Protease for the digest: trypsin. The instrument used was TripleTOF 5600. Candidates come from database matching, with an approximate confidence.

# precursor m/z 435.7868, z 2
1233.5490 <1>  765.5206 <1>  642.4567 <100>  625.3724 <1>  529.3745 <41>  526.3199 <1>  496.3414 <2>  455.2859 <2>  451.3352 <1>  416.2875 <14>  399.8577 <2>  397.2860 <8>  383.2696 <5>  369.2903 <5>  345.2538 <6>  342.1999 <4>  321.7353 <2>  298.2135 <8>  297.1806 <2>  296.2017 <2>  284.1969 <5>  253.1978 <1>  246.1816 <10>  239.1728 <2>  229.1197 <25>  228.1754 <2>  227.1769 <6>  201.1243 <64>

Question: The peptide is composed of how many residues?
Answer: Its length is 8 residues.

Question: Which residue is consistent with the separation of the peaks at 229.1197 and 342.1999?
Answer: Taking the difference yields 113.0802, in agreement with leucine or isoleucine (L/I), residue mass 113.0841.

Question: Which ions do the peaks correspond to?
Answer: 201.1243 is a2; 227.1769 is int(LL); 229.1197 is b2; 246.1816 is y2; 284.1969 is int(LAV); 298.2135 is int(LLA); 321.7353 is y6²⁺; 342.1999 is b3; 345.2538 is y3; 416.2875 is y4; 455.2859 is b4; 526.3199 is b5; 529.3745 is y5; 642.4567 is y6

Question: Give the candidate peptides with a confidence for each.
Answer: DLLLAVVK
Confidence: 99%
Not ruled out: nothing close

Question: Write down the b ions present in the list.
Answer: b2, b3, b4 and b5.

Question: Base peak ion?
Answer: At m/z 642.4567: y6, corresponding to the last 6 residues (LLAVVK), charge 1+.

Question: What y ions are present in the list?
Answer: y2, y3, y4, y5 and y6.